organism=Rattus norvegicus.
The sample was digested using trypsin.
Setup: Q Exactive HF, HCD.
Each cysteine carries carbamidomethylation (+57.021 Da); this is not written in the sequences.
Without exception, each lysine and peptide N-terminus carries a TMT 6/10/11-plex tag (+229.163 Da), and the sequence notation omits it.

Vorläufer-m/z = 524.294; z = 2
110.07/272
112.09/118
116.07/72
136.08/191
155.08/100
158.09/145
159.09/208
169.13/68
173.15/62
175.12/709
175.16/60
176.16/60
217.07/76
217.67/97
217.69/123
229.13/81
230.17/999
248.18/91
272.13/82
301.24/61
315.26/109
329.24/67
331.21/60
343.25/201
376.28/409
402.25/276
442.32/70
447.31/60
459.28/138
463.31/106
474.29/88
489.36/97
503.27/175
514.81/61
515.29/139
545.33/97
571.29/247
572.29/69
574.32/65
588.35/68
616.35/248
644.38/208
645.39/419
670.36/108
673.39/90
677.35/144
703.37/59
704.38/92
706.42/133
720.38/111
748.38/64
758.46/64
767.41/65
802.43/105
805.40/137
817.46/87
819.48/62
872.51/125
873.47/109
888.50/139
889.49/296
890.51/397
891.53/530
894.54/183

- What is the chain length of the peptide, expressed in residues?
  Its length is 7 residues.

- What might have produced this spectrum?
  1. SGEIWAR | probable

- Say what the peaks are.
  - 112.09: imm R-NH3
- 158.09: y1-NH3
- 159.09: imm W
- 175.12: y1
- 229.13: y2-NH3
- 230.17: intact tag
- 503.27: b3
- 616.35: b4
- 802.43: b5
- 873.47: b6

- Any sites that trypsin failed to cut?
  No missed cleavages.

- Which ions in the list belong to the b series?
  b3, b4, b5 and b6.

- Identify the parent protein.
  Cleavage stimulation factor subunit 3 (Cstf3, F1M4W7), residues 481 to 487.